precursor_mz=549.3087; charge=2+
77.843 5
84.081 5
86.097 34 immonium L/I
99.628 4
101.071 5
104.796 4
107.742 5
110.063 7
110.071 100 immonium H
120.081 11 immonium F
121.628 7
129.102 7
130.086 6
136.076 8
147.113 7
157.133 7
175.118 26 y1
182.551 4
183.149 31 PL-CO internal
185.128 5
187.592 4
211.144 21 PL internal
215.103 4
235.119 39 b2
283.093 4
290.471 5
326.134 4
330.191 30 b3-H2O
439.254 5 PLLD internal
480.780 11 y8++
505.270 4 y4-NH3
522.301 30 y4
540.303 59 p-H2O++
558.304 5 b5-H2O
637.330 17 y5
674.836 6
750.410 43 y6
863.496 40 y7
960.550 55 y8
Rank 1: HPLLDFSLR, 99%
Chemical formula: C51H80N14O13; Error: -0.1 ppm; Protein match: Nephrocystin 3-like N-terminal domain-containing protein (ASPBRDRAFT_211648, A0A1L9U3L0); Location: 700-708; Protein's organism: Aspergillus brasiliensis; Residues whose order the peaks leave open: F6-L8

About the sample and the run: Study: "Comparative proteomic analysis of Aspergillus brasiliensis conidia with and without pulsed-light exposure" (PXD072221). Organism of origin: Aspergillus brasiliensis CBS 101740. Shotgun proteomics compared Aspergillus brasiliensis conidia exposed to a high-fluence pulsed-light treatment (xenon lamp) with untreated conidia, to assess molecular alterations such as oxidative damage. Four biological replicates per condition, label-free. Recorded for this sample: strain: CBS 101740; material: conidia; treatment: untreated control; dose: 0 J/cm2. The enzyme used for digestion was trypsin. Measurements were performed with Q Exactive HF as the instrument.